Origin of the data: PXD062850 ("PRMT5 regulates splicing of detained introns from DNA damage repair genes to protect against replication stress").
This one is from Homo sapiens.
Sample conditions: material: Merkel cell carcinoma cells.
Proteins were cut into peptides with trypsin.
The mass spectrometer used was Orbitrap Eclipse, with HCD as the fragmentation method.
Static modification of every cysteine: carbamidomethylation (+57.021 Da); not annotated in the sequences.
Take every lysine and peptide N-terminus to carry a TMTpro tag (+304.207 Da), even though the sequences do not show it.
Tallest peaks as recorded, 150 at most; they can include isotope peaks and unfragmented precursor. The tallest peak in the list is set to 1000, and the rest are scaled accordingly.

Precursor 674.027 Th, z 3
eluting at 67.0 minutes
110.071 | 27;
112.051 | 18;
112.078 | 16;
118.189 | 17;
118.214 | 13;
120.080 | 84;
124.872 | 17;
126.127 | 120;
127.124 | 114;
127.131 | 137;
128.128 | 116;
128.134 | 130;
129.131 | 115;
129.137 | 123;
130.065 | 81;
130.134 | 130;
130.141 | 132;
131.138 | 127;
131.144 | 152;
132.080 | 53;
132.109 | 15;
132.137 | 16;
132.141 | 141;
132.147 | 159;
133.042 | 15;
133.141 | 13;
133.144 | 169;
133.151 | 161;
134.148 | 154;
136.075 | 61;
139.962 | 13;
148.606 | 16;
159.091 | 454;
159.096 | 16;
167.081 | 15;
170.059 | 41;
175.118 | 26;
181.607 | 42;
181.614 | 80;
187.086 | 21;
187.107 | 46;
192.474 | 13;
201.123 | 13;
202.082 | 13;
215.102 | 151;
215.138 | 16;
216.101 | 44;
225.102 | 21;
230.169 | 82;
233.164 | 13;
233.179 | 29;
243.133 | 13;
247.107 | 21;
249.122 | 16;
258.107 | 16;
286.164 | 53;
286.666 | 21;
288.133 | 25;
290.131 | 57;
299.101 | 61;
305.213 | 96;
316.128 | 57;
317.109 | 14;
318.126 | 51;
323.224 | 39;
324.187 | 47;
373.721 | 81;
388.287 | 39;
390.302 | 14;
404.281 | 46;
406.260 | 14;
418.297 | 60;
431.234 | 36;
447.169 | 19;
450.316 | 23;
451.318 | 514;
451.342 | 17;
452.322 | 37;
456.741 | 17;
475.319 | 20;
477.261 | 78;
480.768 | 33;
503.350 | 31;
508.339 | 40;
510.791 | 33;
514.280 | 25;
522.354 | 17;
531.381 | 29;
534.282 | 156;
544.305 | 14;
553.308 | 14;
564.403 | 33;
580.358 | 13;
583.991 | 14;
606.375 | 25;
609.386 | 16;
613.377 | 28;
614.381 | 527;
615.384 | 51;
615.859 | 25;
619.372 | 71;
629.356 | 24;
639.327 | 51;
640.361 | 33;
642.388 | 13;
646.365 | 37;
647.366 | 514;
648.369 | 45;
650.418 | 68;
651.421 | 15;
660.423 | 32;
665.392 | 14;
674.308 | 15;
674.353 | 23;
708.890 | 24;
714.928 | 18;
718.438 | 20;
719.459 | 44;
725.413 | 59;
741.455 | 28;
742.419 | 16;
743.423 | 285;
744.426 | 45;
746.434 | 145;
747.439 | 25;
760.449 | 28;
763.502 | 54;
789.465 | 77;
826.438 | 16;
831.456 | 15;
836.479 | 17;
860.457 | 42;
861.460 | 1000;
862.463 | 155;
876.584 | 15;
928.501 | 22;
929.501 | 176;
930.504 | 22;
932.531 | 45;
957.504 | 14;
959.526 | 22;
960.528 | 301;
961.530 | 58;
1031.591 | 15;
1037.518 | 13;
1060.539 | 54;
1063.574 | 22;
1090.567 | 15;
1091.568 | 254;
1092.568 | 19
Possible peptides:
  GDGLVDVMWEYK [99%]
Modifications: only the fixed ones | Chemical formula: C80[13C]14H144N16[15N]4O26S | Source protein: CD2 antigen cytoplasmic tail-binding protein 2 (CD2BP2, O95400) | Position in protein: 275-286 | Species: Homo sapiens | Residues the ladder does not order: G1-D2
Ions assigned:
ion	m/z
y1	451.32
y2	614.38
y3	743.42
y4	929.50
y5	1060.54
b2	477.26
b3	534.28
b4	647.37
b5	746.43
b6	861.46
b7	960.53
b8	1091.57
y3-H2O	725.41
y4-NH3++	456.74
b4-H2O	629.36
a4	619.37
a5	718.44
a7	932.53
a8	1063.57
internal VD-CO	187.11
internal VD	215.10
internal WE-CO	288.13
internal MW-CO	290.13
internal WE	316.13
internal MW	318.13
internal MWE	447.17
Y immonium	136.08
W immonium	159.09
intact tag	305.21
reporter	126.13
reporter	127.12
reporter	127.13
reporter	128.13
reporter	128.13
reporter	129.13
reporter	129.14
reporter	130.13
reporter	130.14
reporter	131.14
reporter	131.14
reporter	132.14
reporter	132.14
reporter	132.15
reporter	133.14
reporter	133.14
reporter	133.15
reporter	134.15
y1 13C	452.32
y2 13C	615.38
b4 13C	648.37
y3 13C	744.43
b5 13C	747.44
b6 13C	862.46
y4 13C	930.50
b7 13C	961.53
b8 13C	1092.57